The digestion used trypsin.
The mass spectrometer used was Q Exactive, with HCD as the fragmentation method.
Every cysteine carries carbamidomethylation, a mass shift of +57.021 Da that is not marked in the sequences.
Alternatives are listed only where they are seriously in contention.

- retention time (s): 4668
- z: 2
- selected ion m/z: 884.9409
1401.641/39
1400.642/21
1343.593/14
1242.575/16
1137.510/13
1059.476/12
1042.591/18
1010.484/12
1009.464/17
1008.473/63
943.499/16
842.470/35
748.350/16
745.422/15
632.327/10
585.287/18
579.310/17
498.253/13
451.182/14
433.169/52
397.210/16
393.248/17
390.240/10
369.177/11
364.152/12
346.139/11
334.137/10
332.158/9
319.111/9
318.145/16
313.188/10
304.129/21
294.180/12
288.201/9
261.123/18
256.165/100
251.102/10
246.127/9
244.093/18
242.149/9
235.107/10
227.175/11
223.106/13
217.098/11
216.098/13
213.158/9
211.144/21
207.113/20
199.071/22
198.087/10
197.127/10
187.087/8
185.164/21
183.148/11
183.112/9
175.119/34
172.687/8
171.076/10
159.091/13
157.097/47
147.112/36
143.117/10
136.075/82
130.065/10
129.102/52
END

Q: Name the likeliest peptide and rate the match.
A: GVVIGTGENSEFGEVFK
Reliability: 99%
Alternatives: none found

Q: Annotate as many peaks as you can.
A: y1 = 147.112; y2 = 294.180; y3 = 393.248; y5 = 579.310; y11 = 1242.575; y12 = 1343.593; y13 = 1400.642; b2 = 157.097; b3 = 256.165; y14-18^2 = 748.350; a2 = 129.102; internal GTG-18 = 198.087; internal GTG = 216.098; internal EFG = 334.137

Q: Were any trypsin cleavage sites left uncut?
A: No missed sites.

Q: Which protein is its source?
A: Calcium-transporting ATPase type 2C member 1 (ATP2C1, P98194), residues 230 to 246.